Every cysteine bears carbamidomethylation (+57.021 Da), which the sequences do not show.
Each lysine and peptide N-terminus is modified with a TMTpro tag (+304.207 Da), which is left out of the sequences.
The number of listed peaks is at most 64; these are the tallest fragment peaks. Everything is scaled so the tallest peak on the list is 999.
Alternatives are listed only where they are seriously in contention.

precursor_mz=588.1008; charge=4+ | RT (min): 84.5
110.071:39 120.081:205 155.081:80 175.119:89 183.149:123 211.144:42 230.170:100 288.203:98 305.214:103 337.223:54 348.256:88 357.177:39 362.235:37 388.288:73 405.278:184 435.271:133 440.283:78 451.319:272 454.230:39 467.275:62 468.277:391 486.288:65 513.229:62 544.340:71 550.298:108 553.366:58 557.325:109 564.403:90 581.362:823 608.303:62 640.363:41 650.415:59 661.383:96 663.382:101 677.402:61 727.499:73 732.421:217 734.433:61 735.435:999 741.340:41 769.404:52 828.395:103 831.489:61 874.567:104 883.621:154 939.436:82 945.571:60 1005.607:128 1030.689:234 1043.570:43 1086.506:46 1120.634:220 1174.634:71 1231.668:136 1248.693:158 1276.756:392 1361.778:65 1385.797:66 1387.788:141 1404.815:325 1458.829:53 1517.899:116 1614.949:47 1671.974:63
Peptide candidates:
1. YLPGPLQDMFKK - 99%
Monoisotopic mass: 2348.3748 Da
Mass error: -0.3 ppm
Intensity explained: 58%
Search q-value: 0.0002
Measured neutral mass: 2348.374 Da
Peak annotations: 120.081 Imm-F; 155.081 internal PG; 183.149 internal LP-CO; 211.144 internal LP; 305.214 tag ion; 357.177 internal LQD; 440.283 a1; 451.319 y1; 454.230 internal PLQD; 468.277 b1; 553.366 a2; 581.362 b2; 608.303 internal PGPLQD; 650.415 a3; 735.435 b4; 883.621 y2; 945.571 b6; 1030.689 y3; 1276.756 y5; 1387.788 y6-NH3; 1404.815 y6; 1517.899 y7; 1614.949 y8; 1671.974 y9

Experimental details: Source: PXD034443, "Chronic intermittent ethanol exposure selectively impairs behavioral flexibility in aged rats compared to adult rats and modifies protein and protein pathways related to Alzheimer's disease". Biological source: Rattus norvegicus. Peptides were produced with trypsin as the protease. The instrument in this experiment was Q Exactive HF.